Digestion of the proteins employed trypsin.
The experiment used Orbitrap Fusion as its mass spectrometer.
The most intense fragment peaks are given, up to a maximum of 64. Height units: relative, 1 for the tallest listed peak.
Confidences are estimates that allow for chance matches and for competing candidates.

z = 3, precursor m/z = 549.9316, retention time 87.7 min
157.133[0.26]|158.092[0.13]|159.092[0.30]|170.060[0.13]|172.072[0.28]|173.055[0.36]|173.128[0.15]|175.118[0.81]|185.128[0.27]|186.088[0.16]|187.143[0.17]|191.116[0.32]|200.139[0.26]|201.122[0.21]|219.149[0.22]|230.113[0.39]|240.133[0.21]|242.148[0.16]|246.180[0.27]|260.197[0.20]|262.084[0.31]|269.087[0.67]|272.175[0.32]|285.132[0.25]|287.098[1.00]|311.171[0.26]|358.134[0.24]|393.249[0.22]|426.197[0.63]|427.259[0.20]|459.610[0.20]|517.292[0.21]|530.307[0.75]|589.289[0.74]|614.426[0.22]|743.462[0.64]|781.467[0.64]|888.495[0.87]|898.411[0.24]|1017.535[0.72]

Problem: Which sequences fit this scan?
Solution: DGNALC[+57.0215]EGTTVHFVK, probability 99%

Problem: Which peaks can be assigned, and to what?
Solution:
- 157.133: AL-CO internal
- 158.092: NA-CO internal
- 172.072: GN internal
- 173.055: b2+
- 173.128: TV-CO internal
- 185.128: AL internal
- 186.088: NA internal
- 201.122: TV internal
- 246.180: y2+
- 269.087: b3-H2O+
- 285.132: HF internal
- 287.098: b3+
- 358.134: b4+
- 393.249: y3+
- 530.307: y4+
- 589.289: y10++
- 888.495: y8+
- 1017.535: y9+

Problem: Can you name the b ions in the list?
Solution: b2, b3 and b4.